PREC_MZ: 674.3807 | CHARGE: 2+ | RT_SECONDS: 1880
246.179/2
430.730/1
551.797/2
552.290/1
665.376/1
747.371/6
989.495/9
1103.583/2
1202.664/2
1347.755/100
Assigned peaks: 246.179 y2, 430.730 b7²⁺, 551.797 b9²⁺, 665.376 p-H2O²⁺, 747.371 b6, 989.495 b8, 1347.755 p
Peptide call: YLRDQAIELVK (0.90)
Modified residues: none
Formula: C61H102N16O18
Monoisotopic mass: 1346.7558 Da
Explained intensity: 96%
Bonds covered: 4 of 10
Precursor neutral mass: 1346.747 Da

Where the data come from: Enzymatic digestion was performed using trypsin.